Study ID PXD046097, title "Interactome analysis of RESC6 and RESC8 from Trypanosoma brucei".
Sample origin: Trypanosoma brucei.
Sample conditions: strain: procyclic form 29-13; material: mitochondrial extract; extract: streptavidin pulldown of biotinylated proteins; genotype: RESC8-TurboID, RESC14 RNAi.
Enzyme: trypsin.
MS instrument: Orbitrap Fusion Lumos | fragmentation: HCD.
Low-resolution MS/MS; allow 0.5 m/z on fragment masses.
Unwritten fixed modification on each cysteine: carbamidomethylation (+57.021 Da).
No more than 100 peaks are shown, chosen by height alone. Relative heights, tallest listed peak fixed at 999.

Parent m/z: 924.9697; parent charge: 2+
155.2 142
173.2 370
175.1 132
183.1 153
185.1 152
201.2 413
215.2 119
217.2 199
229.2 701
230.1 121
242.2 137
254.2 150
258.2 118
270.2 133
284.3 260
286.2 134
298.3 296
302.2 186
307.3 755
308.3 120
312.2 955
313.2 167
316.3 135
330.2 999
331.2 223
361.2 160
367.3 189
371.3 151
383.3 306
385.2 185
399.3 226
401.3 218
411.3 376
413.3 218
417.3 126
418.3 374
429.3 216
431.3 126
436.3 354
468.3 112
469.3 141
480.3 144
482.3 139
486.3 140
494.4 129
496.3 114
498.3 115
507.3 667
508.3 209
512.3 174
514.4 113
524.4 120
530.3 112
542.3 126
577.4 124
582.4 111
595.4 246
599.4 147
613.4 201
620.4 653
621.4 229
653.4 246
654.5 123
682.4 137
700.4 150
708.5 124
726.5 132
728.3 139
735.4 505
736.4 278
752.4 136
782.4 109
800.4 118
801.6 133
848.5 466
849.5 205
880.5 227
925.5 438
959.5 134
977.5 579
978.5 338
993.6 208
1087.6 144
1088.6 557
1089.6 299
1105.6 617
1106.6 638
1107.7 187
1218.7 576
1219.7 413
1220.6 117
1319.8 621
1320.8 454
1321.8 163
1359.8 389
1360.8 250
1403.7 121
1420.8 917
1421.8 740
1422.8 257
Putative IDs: {"LDTVTTLQELDLAECK": 0.99}
Mods: only the fixed ones
Calculated mass: 1847.9186 Da
Mass error: +3.4 ppm
Bond coverage: 13 of 15
Species: Trypanosoma brucei
Explained peaks: 307.3 y2, 436.3 y3, 507.3 y4, 620.4 y5, 735.4 y6, 848.5 y7, 977.5 y8, 1105.6 y9, 1218.7 y10, 1319.8 y11, 1420.8 y12, 229.2 b2, 330.2 b3, 429.3 b4, 530.3 b5, 418.3 y3-H2O, 959.5 y8-H2O, 1087.6 y9-H2O, 1403.7 y12-NH3, 312.2 b3-H2O, 411.3 b4-H2O, 512.3 b5-H2O, 613.4 b6-H2O, 726.5 b7-H2O, 201.2 a2, 302.2 a3, 401.3 a4, 508.3 y4 isotope, 621.4 y5 isotope, 736.4 y6 isotope, 849.5 y7 isotope, 978.5 y8 isotope, 1219.7 y10 isotope, 1320.8 y11 isotope, 1421.8 y12 isotope